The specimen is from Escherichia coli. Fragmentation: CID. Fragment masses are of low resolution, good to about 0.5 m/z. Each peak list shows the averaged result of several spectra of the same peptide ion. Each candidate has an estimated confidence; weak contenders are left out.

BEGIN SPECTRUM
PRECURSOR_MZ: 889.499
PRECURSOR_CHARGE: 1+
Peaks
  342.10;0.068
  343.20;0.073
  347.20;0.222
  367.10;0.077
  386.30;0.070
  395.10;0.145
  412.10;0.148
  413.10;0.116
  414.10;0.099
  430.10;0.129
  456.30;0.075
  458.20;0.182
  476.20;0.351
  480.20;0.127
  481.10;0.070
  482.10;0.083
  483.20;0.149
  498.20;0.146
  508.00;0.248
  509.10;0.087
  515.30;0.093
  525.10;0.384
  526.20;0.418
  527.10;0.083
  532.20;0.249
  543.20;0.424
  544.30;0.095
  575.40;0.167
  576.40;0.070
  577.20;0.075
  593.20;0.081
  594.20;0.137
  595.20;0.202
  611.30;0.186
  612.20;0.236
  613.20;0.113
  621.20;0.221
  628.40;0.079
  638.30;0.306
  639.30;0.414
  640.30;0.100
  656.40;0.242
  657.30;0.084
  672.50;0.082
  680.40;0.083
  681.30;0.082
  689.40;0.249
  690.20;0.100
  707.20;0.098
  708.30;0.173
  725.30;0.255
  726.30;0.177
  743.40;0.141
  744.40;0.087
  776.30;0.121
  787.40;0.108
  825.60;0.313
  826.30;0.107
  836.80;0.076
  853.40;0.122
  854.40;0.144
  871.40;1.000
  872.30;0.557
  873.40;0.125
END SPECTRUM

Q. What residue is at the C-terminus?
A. The residue is lysine (K).

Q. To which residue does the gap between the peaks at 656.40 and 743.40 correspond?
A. Observed 87.00, residue mass 87.03, matched to serine (S).

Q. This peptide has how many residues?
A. The peptide is 8 residues long.

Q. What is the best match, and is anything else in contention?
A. ISNVELSK
Estimated confidence: 99%

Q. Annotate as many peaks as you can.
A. 347.20 = y3; 476.20 = y4; 575.40 = y5; 689.40 = y6; 776.30 = y7; 543.20 = b5; 656.40 = b6; 743.40 = b7; 525.10 = b5-H2O; 638.30 = b6-H2O; 725.30 = b7-H2O; 515.30 = a5; 871.40 = precursor-H2O; 544.30 = b5 M+1; 576.40 = y5 M+1; 657.30 = b6 M+1; 744.40 = b7 M+1

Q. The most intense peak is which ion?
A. That's precursor-H2O at m/z 871.40, in other words the whole peptide after loss of water.

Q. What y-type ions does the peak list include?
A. y3, y4, y5, y6 and y7.

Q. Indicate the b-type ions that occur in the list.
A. b5, b6 and b7.